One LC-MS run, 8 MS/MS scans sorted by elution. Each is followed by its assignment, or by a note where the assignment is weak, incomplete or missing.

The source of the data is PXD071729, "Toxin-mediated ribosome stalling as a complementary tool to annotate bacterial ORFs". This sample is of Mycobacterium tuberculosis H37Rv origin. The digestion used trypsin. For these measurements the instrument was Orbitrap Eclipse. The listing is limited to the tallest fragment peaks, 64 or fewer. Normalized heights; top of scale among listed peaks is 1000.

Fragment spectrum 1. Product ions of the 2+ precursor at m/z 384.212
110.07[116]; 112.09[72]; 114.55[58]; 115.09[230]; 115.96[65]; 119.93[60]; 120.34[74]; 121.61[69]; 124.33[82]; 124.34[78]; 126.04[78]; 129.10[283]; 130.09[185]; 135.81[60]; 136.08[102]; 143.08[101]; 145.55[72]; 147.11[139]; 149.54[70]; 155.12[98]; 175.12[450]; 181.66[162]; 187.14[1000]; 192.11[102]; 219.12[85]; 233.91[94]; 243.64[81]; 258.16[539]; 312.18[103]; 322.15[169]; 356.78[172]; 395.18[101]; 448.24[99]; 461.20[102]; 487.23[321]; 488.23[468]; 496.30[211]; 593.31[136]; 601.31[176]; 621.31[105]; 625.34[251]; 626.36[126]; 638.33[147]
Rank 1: AAELAHR (prob. 0.30)
Fragment matches:
110.07 immonium H
112.09 immonium R-NH3
115.09 a2
143.08 b2
175.12 y1
312.18 y2
496.30 y4
593.31 b6
625.34 y5

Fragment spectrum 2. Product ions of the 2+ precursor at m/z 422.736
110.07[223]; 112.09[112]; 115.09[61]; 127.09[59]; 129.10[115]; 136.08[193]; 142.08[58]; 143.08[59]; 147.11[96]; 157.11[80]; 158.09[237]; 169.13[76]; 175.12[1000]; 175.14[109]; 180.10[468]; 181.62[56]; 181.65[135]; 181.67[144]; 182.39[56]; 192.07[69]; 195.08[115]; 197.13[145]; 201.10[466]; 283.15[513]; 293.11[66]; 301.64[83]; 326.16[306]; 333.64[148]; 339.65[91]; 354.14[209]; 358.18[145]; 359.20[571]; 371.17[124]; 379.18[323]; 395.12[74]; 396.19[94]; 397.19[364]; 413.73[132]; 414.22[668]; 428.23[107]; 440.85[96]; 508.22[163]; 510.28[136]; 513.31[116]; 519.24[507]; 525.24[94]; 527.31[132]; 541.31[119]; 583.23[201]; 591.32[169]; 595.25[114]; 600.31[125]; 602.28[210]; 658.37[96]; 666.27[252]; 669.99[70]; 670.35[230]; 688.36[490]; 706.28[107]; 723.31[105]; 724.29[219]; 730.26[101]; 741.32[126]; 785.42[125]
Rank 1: unidentified

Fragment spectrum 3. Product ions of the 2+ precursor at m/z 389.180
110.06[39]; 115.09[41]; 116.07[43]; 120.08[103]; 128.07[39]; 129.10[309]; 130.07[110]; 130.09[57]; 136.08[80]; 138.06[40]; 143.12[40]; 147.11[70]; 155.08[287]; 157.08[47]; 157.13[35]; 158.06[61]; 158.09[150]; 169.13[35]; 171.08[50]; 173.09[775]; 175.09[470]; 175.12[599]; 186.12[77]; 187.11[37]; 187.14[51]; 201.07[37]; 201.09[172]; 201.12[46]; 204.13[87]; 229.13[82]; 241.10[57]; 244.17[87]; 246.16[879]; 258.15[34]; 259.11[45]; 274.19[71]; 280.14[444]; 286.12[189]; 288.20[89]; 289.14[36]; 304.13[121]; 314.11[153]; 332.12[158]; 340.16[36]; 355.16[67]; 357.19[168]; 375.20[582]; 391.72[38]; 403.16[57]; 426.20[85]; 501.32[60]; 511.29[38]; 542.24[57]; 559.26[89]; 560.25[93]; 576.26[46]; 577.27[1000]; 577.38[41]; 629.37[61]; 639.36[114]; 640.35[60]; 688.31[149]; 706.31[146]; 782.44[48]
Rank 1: none found

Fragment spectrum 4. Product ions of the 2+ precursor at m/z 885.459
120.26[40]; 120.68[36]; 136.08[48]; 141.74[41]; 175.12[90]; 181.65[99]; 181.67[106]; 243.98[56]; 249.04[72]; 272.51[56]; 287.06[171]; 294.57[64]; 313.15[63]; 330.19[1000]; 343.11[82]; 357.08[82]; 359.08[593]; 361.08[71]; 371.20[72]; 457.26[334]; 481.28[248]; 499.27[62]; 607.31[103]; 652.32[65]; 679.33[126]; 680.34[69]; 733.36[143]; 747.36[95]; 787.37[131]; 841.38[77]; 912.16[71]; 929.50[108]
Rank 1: no confident match

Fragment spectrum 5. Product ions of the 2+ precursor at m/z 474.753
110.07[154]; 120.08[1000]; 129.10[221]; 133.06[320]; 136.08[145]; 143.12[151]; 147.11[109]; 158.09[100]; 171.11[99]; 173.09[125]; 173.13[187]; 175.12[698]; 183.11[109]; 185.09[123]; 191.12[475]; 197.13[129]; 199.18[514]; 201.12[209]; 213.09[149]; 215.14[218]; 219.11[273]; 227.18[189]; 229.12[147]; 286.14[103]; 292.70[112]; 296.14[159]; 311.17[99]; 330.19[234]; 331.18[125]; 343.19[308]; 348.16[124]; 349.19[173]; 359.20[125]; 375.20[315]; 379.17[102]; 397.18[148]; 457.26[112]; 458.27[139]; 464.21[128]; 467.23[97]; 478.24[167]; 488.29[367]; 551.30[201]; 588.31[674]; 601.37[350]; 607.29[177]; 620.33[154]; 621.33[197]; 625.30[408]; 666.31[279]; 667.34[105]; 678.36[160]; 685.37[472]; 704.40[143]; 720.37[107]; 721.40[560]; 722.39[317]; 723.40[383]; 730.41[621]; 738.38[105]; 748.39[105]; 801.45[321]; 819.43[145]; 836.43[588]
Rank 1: none found
Several fragments fit a peptide of similar m/z: FAELLAER, charge 2, m/z 474.76; its peaks: y1 175.12, b2 219.11, b3 348.16, y3 375.20, y4 488.29, y5 601.37, y6 730.41, y7 801.45

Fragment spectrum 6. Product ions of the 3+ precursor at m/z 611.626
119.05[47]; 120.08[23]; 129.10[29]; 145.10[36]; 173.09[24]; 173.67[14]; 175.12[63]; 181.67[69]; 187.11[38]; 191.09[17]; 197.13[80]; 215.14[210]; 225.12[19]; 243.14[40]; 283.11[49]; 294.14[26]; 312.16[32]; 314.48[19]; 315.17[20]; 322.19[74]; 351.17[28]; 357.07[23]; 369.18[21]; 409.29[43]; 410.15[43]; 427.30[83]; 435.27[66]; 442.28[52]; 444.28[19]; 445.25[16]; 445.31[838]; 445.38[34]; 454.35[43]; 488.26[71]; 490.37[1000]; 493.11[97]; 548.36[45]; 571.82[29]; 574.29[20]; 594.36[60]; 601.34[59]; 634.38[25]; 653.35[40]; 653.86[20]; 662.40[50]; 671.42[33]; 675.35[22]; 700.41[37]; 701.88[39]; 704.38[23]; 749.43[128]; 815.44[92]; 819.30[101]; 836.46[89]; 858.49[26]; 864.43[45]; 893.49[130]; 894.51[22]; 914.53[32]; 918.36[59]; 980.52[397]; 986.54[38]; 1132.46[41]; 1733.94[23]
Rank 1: C(+57.02)EREEDVVDVINQAR isolated at M+1 (prob. 0.90)
Modified residues: carbamidomethylation on C1
Molecular formula: C73H122N24O29S
Stretches of unproven order: C1-D6, N12-A14
Fragment matches:
175.12 y1
410.15 b6++
488.26 y4
601.34 y5
700.41 y6
815.44 y7
819.30 b6
918.36 b7
1132.46 b9
Likely interfering peptide: ELSGSSNLLFR, charge 2, m/z 611.83; its peaks: b2 243.14, y2 322.19, y3 435.27, y4 548.36, y5 662.40, y6 749.43, y7 836.46, y8 893.49, y9 980.52

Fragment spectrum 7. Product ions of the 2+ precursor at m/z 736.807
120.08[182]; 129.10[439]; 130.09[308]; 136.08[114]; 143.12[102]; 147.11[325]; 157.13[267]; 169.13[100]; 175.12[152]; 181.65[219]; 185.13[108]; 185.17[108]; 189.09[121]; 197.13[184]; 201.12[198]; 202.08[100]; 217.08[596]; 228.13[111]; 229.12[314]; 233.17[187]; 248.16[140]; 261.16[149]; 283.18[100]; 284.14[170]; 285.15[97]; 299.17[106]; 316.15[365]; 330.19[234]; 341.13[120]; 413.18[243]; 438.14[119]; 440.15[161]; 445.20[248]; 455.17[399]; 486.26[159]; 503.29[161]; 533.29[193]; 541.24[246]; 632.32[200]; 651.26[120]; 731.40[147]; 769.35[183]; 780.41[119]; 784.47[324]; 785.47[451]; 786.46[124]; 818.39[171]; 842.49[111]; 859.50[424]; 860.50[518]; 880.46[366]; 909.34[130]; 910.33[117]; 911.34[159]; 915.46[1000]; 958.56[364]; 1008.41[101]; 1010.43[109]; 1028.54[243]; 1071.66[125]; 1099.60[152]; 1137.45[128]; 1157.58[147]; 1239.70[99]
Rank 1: no peptide assigned
Several fragments fit a peptide of similar m/z: TDVELPWEQLDK, charge 2, m/z 736.87; its peaks: y1 147.11, b2 217.08, b3 316.15, y5 632.32, y7 915.46, y8 1028.54, y9 1157.58

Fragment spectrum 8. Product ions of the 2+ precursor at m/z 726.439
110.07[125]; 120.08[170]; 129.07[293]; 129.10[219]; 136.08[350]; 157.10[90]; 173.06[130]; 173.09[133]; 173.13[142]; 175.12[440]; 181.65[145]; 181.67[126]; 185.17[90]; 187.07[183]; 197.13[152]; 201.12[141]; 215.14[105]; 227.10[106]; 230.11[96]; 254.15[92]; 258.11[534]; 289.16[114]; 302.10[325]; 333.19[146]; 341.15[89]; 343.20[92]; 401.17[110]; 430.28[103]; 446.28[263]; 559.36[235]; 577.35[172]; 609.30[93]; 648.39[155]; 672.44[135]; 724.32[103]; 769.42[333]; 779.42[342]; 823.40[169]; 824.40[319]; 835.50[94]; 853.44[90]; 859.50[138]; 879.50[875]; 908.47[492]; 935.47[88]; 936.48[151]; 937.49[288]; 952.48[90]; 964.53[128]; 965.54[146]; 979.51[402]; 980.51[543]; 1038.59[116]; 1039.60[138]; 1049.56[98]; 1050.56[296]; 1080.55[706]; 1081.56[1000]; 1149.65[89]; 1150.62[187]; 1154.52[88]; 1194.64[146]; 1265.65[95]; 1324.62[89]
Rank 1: no confident match
Several fragments fit a peptide of similar m/z: DGEVLIVDEFTGR, charge 2, m/z 725.37; its peaks: b2 173.06, y1 175.12, b3 302.10, b4 401.17, y5 609.30, y6 724.32, y7 823.40, y8 936.48